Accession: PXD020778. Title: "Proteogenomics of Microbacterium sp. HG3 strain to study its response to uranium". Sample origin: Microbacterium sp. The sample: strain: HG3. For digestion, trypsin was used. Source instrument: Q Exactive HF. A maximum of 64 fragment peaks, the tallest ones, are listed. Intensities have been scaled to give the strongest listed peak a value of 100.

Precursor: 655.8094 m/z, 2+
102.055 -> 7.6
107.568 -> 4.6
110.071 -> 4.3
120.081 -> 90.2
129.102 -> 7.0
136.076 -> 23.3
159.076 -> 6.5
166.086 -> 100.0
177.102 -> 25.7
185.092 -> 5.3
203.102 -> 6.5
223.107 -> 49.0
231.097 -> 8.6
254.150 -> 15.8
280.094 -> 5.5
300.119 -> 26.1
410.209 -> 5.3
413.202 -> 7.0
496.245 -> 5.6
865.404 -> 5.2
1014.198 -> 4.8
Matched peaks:
y1: 166.086
Imm-F: 120.081
y2: 223.107
PSD internal: 300.119
b3-H2O: 254.150
TE internal: 231.097
Imm-E: 102.055
PSDL internal: 413.202
b2: 159.076
TE-CO internal: 203.102
SP internal: 185.092
y8: 865.404
Proposed peptide: GTLSSPSDLTEGF, fairly high
Theoretical neutral mass: 1309.6038 Da
Mass error: +0.4 ppm
Explained intensity: 79%
Precursor neutral mass: 1309.604 Da